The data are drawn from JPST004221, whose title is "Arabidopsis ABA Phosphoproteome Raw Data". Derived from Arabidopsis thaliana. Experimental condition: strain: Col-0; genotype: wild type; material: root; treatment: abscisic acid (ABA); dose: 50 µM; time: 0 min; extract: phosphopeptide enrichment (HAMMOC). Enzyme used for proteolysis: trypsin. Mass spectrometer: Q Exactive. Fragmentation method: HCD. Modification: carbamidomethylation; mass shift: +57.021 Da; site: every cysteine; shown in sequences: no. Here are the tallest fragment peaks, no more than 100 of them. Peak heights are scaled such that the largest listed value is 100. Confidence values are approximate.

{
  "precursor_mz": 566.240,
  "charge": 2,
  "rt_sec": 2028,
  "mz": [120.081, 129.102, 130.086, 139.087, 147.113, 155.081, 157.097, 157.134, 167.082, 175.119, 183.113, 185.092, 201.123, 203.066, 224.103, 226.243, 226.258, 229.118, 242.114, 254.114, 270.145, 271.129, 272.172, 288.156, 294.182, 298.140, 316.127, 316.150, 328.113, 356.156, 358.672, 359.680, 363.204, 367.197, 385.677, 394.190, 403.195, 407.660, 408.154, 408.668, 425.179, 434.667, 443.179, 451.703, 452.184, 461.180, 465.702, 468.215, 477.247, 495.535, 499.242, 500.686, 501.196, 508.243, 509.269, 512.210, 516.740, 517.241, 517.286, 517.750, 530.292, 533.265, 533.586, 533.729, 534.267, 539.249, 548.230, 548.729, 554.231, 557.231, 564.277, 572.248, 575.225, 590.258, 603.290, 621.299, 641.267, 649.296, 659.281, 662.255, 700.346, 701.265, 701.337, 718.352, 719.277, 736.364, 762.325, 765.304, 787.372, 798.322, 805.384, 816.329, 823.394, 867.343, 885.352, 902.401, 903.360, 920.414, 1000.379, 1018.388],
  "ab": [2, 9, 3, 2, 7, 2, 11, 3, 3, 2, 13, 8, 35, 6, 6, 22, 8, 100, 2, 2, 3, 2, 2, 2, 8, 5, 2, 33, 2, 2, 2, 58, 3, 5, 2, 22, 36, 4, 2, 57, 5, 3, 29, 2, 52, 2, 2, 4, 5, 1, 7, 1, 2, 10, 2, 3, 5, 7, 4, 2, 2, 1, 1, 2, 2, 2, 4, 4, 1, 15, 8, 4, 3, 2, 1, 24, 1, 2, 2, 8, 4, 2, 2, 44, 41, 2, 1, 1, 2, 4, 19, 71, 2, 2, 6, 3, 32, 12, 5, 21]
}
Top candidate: LDSPGSNS(ph)FK
Confidence: 0.99
Mods: phosphorylation on S8
Chemical formula: C45H71N12O20P
Bond coverage: 9 of 9
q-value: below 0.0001
Neutral mass: 1130.465 Da
Order taken from the database: none
Identified fragments:
147.11 → y1
294.18 → y2
461.18 → y3
575.23 → y4
662.26 → y5
719.28 → y6
816.33 → y7
408.67 → y7++
903.36 → y8
452.18 → y8++
1018.39 → y9
229.12 → b2
316.15 → b3
129.10 → y1-H2O
130.09 → y1-NH3
363.20 → y3-H3PO4
477.25 → y4-H3PO4
564.28 → y5-H3PO4
621.30 → y6-H3PO4
701.27 → y6-H2O
718.35 → y7-H3PO4
798.32 → y7-H2O
359.68 → y7-H3PO4++
805.38 → y8-H3PO4
885.35 → y8-H2O
403.20 → y8-H3PO4++
443.18 → y8-H2O++
920.41 → y9-H3PO4
1000.38 → y9-H2O
298.14 → b3-H2O
539.25 → b6-H2O
201.12 → a2
288.16 → a3
557.23 → precursor-H2O++
155.08 → int PG
157.10 → int SP-CO
167.08 → int SP-H2O
185.09 → int SP
203.07 → int DS
224.10 → int SPG-H2O
242.11 → int SPG
356.16 → int PGSN
120.08 → imm(F)